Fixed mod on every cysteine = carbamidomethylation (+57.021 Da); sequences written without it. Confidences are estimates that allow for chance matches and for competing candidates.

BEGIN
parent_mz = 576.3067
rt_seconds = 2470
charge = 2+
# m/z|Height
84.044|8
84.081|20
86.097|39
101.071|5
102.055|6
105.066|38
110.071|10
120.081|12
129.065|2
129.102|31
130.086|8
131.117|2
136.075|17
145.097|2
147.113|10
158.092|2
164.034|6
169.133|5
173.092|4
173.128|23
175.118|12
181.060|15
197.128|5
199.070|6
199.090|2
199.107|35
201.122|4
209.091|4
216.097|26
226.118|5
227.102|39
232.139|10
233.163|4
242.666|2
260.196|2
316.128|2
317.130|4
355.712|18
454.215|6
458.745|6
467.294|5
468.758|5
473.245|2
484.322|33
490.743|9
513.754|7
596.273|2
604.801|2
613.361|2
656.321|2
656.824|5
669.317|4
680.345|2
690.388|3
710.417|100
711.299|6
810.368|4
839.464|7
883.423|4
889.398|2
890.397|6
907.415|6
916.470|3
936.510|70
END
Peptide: SQPEPEPVIR
Certainty: 99%
Other candidates: none
Modifications: none
Calculated monoisotopic mass: 1150.5982 Da
Mass error: +0.5 ppm
Matched intensity: 58%
Cleavages seen: 6 of 9
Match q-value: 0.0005
Protein: TOM1-like protein 2,Target of Myb protein 1,TOM1-like protein 1 (MEDL_52278, A0A8S3UB76)
Organism: Mytilus edulis
Measured neutral mass: 1150.599 Da
Residues the ladder does not order: S1-Q2, P7-I9
Identified fragments: y1 (175.118) | y4 (484.322) | y5 (613.361) | y6 (710.417) | y6(2+) (355.712) | y7 (839.464) | y8 (936.510) | y8(2+) (468.758) | b2 (216.097) | y1-17 (158.092) | y4-17 (467.294) | b2-17 (199.070) | int. PV-28 (169.133) | int. PV (197.128) | int. PE-28 (199.107) | int. PE-18 (209.091) | int. QP (226.118) | int. PE (227.102) | imm. E-18 (84.044) | imm. L/I (86.097) | imm. Q (101.071) | imm. E (102.055)

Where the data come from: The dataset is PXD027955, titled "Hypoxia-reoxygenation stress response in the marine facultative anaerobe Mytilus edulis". Sample origin: Mytilus edulis. Recorded for this sample: material: digestive gland mitochondria; extract: phosphoprotein enrichment; treatment: normoxic control. The digest was prepared with trypsin. The instrument used was Q Exactive.